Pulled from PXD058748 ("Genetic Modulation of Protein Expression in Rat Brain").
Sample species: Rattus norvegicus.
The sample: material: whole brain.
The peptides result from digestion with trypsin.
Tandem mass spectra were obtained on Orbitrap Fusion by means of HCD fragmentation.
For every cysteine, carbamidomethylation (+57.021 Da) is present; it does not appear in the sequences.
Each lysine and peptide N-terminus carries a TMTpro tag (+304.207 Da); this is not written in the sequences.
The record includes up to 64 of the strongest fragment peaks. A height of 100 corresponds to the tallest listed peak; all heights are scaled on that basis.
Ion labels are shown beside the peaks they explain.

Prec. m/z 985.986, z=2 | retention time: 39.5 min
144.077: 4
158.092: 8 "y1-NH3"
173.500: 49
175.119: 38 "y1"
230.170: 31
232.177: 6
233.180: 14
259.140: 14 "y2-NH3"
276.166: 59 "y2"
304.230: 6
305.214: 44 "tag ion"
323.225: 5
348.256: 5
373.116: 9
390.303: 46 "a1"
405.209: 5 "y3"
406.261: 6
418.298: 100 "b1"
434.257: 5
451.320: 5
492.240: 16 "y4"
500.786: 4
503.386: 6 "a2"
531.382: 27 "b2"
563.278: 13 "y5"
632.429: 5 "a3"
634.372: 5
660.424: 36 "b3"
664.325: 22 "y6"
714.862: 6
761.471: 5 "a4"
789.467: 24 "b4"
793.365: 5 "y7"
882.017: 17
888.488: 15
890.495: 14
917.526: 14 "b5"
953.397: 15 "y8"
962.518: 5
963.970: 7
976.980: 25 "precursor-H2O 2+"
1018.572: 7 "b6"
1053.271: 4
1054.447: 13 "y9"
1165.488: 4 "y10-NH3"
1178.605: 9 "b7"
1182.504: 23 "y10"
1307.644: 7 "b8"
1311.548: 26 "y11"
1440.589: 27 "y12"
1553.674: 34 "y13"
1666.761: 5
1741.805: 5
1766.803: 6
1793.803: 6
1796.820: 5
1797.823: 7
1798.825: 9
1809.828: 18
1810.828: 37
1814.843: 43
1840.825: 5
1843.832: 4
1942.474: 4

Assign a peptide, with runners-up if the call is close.
LLEEQTCETASETR
Certainty: 0.99

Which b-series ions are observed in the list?
b1, b2, b3, b4, b5, b6, b7 and b8.